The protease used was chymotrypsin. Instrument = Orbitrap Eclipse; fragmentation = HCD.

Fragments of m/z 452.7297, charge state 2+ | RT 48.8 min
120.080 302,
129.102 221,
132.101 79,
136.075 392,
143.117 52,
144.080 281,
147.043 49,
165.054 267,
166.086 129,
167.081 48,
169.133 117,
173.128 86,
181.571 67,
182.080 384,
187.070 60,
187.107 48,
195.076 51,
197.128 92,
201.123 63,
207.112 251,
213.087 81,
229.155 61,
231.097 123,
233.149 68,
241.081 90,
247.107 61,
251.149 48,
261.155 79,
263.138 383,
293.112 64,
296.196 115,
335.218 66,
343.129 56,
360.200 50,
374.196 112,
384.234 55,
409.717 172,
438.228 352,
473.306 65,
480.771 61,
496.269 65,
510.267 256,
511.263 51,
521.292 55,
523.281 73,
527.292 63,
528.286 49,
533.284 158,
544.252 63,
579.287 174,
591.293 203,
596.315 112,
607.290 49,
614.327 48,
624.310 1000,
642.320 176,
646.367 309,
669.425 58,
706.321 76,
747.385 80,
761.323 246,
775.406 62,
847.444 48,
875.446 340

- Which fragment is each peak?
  [(166.09, "y1 +F"), (263.14, "y2 +P"), (533.28, "y4 +RN"), (646.37, "y5 +L"), (775.41, "y6 +E"), (528.29, "b4"), (642.32, "b5 +N"), (241.08, "b2-H2O"), (510.27, "b4-H2O"), (624.31, "b5-H2O"), (231.10, "a2"), (614.33, "a5"), (384.23, "internal LRN"), (120.08, "imm(F)")]

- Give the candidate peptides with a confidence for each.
  EELRNPF - very strong, 99%

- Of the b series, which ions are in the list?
  b4 and b5.

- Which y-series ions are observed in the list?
  y1, y2, y4, y5 and y6.